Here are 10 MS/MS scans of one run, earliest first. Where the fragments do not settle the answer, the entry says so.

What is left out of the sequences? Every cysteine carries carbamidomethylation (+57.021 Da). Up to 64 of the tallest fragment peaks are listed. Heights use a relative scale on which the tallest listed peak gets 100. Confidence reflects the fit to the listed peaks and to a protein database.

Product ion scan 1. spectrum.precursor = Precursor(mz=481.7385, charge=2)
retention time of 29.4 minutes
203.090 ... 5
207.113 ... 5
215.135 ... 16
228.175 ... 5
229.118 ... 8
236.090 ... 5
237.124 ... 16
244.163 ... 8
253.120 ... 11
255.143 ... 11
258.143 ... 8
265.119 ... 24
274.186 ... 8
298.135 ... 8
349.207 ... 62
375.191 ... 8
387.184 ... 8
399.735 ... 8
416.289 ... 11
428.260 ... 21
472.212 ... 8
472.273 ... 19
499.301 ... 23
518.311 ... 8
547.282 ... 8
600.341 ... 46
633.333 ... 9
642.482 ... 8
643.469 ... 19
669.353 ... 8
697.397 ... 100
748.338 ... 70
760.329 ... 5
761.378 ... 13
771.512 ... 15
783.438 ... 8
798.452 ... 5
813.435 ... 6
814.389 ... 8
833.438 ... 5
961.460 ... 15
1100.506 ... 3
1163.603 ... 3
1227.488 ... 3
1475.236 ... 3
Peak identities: nothing assigned
Call: unidentified

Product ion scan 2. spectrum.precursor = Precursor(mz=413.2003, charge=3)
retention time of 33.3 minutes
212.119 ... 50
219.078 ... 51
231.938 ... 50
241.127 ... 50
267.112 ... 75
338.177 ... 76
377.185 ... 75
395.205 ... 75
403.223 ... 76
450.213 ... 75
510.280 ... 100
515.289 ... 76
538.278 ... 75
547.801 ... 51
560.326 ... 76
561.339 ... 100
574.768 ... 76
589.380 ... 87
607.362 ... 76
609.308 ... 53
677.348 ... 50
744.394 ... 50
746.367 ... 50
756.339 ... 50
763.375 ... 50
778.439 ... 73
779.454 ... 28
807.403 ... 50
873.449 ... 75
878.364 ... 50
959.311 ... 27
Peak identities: nothing assigned
Call: no confident match

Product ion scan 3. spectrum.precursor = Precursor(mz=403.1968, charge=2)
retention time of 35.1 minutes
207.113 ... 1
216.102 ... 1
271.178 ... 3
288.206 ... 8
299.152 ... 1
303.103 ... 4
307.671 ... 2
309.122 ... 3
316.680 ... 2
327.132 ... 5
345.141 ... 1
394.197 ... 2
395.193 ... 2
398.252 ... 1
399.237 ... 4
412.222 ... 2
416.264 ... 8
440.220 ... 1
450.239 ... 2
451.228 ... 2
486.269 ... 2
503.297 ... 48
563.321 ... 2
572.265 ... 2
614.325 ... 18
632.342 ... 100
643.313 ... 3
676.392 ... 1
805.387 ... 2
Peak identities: nothing assigned
Call: not identified

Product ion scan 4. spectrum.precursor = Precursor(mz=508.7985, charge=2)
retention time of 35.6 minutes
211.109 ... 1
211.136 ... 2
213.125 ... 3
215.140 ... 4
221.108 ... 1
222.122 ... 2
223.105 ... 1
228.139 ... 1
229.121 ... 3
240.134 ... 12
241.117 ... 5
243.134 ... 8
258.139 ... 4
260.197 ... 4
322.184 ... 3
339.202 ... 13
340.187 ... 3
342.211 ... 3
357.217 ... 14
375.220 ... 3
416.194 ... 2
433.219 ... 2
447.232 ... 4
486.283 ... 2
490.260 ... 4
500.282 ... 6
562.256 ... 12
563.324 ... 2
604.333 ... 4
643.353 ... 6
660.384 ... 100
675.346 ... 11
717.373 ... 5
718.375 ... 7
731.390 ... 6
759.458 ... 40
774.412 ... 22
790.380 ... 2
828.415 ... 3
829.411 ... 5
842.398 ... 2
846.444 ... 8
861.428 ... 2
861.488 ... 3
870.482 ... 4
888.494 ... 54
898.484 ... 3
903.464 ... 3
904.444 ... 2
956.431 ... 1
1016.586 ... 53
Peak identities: 322.18 y2 | 563.32 y4 | 660.38 y5 | 759.46 y6 | 888.49 y7 | 357.22 b3 | 433.22 y3-NH3 | 643.35 y5-NH3 | 870.48 y7-H2O | 240.13 b2-H2O | 241.12 b2-NH3 | 339.20 b3-H2O | 340.19 b3-NH3 | 500.28 precursor-NH3^2 | 1016.59 precursor
Call: KEVPLQFR
Match probability: 0.95

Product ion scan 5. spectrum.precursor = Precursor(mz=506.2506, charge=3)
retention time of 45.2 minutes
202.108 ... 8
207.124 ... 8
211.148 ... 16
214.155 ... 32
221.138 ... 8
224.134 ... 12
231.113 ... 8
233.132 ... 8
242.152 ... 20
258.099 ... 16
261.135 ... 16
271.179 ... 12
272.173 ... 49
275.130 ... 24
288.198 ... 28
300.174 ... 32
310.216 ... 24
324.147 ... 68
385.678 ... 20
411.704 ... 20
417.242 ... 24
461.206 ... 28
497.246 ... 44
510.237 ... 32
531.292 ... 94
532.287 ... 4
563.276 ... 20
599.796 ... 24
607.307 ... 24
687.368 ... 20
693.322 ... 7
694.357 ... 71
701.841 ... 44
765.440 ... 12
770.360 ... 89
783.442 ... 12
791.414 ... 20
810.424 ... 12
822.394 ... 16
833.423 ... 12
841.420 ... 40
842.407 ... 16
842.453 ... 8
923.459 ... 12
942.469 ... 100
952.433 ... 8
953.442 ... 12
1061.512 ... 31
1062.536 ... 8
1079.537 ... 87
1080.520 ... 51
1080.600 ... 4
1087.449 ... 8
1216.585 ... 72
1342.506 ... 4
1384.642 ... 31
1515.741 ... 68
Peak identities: nothing assigned
Call: no peptide assigned

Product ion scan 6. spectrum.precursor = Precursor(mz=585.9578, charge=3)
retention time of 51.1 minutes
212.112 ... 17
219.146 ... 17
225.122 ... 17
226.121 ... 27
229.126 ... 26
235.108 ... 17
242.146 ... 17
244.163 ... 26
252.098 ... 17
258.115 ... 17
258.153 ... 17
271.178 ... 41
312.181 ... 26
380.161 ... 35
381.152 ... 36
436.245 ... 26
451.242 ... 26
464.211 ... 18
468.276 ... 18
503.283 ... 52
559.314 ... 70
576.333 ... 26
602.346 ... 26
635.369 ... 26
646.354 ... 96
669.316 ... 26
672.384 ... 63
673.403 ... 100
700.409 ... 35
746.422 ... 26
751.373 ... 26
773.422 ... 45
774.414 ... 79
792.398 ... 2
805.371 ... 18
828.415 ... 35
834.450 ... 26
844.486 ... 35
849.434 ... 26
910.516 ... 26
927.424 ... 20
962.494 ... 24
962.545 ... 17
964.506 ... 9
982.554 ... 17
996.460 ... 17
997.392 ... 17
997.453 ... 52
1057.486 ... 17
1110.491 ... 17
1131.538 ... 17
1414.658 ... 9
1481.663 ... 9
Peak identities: nothing assigned
Call: unidentified

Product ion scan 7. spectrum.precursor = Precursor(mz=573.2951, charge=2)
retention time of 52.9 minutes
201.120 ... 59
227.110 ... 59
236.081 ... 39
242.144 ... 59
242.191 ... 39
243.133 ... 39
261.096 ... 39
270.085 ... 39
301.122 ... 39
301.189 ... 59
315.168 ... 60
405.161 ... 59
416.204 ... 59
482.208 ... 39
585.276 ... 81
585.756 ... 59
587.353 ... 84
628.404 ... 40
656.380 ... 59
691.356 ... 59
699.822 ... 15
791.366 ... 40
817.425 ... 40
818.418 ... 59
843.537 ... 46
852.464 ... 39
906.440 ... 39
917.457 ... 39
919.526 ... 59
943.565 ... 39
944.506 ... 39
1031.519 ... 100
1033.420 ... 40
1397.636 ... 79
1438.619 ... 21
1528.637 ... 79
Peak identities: nothing assigned
Call: not identified

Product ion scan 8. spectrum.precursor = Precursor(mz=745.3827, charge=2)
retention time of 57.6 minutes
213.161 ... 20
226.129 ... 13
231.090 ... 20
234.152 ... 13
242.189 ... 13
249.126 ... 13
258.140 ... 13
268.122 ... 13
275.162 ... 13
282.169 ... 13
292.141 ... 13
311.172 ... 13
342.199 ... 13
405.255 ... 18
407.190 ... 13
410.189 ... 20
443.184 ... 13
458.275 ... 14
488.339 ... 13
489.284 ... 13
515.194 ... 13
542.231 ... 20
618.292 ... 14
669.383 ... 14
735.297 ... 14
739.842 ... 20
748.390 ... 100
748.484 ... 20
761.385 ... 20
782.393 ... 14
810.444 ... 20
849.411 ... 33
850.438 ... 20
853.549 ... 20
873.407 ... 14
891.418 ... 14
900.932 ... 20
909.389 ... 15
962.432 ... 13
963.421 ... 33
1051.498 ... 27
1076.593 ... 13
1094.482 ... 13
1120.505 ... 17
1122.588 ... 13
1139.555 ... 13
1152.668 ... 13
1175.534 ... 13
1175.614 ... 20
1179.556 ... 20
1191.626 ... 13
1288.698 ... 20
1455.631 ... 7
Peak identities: nothing assigned
Call: none found

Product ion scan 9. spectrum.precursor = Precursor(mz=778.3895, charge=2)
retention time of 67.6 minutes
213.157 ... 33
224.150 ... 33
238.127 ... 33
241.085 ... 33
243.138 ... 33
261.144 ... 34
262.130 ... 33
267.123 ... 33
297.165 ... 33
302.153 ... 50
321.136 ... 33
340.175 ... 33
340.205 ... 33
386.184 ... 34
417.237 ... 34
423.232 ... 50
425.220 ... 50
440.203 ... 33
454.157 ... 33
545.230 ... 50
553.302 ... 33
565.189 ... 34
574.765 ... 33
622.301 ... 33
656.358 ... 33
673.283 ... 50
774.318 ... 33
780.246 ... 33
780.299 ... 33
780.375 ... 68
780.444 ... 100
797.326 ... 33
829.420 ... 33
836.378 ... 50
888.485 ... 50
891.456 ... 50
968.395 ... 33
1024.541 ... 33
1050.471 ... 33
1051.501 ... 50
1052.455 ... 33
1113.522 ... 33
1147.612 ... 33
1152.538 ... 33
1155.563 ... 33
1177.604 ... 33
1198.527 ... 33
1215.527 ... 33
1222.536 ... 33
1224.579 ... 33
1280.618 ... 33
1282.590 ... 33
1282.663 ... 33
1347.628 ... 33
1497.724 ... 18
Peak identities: nothing assigned
Call: none found

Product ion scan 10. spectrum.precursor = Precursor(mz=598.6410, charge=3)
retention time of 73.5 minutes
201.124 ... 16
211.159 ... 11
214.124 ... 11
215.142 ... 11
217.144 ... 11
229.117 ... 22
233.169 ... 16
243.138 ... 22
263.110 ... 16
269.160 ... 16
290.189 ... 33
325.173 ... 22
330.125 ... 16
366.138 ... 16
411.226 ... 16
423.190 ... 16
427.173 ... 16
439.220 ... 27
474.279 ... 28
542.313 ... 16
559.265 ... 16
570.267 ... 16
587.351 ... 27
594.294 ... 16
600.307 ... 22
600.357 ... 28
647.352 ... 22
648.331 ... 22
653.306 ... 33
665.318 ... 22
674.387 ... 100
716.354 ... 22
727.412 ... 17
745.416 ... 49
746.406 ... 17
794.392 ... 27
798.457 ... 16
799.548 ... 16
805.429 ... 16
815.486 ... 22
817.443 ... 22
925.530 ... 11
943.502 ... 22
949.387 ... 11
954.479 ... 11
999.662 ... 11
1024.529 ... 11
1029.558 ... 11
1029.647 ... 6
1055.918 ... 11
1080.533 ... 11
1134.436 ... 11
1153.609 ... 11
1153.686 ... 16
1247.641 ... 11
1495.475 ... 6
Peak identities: nothing assigned
Call: unidentified

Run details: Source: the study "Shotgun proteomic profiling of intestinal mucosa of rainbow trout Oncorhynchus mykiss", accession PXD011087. Sample from Oncorhynchus mykiss. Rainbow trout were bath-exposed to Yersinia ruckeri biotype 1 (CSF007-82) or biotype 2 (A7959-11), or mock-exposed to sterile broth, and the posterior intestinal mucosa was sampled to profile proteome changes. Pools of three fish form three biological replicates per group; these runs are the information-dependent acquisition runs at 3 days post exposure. Posterior intestinal mucosa scraped, pooled from 3 fish, lysed in urea/thiourea/CHAPS buffer, FASP digestion with trypsin/Lys-C, iRT peptides spiked; microflow C18 LC on TripleTOF 5600+, information-dependent acquisition (Top-40) for library, SWATH for quantification. Protein digestion was performed with trypsin. Analysis was carried out on TripleTOF 5600.